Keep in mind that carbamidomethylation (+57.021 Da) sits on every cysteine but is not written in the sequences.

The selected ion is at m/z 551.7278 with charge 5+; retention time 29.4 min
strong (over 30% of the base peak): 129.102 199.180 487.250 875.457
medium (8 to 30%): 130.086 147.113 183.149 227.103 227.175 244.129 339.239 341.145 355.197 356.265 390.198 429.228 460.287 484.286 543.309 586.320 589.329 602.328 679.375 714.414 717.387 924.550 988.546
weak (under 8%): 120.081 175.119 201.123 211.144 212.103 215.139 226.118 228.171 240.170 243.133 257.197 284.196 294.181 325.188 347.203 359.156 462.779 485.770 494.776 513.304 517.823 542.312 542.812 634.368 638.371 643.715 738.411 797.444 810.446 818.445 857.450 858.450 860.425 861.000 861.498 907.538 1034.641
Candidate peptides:
1) KKVPEKPQVPEKVELTPLKVPGGEK (fairly high, 90%)
Molecular formula: C126H216N32O36
Monoisotopic mass: 2753.6055 Da
Precursor mass error: -1.0 ppm
Matched intensity: 53%
Bond coverage: 11 of 24
From protein: Titin (TTN, Q8WZ42)
Position in protein: 11833-11857
Annotation: 129.102 -> b2^2+ | 130.086 -> y1-NH3 | 147.113 -> y1 | 183.149 -> int PL-CO | 211.144 -> int PL | 212.103 -> int PGG | 215.139 -> int LT | 226.118 -> int PQ | 227.103 -> int PE | 228.171 -> int KV | 240.170 -> b2-NH3 | 243.133 -> int EL | 244.129 -> y5^2+ | 257.197 -> b2 | 325.188 -> int PQV | 339.239 -> b3-NH3 | 341.145 -> int PGGE | 355.197 -> int PEK | 356.265 -> b3 | 390.198 -> y4 | 462.779 -> y9^2+ | 487.250 -> y5 | 513.304 -> y10^2+ | 517.823 -> b9^2+ | 586.320 -> y6 | 634.368 -> y12^2+ | 679.375 -> int PEKPQV | 714.414 -> y7 | 861.000 -> y16^2+ | 861.498 -> y16^2+ iso1 | 924.550 -> y9 | 1034.641 -> b9

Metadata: Organism of origin: Homo sapiens. Sample details: clinical group: histologically normal; time: fetal; material: heart; extract: basic reversed-phase peptide fractionation; method: basic reversed-phase fractionation, LTQ Orbitrap Elite; fraction: 06. Enzyme used for proteolysis: trypsin. Peptides were fragmented with HCD.